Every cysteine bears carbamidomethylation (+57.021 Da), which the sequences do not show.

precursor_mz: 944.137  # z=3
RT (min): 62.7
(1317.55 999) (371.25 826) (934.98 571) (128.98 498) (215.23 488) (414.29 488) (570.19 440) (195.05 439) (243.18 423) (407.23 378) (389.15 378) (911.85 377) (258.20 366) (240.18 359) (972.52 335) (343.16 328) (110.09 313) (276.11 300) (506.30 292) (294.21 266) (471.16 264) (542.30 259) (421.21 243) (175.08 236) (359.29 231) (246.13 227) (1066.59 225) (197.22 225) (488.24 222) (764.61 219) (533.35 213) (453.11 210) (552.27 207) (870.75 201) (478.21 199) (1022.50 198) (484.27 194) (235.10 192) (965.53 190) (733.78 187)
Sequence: IEQLFQQPHDGVTGVDTGYQDLNKK (0.90)
Modified residues: none
Matched intensity: 28%
Bond coverage: 7 of 24
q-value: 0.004
Order taken from the database: I1-E2, F5-Q7, P8-D16, G18-L22, N23-K25
Fragment assignments: 371.25 is b3+, 215.23 is a2+, 243.18 is b2+, 389.15 is y3+, 972.52 is y18++, 343.16 is a3+, 110.09 is imm. H, 1066.59 is y9+, 484.27 is b4+, 965.53 is y8+

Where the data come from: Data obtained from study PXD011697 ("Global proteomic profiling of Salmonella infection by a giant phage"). The sample is from Salmonella phage SPN3US. Sample conditions: material: cells; medium: M9CA medium with glucose. Protease: trypsin. The mass spectrometer used for acquisition was Orbitrap Fusion Lumos. Fragment tolerance: 0.5 m/z.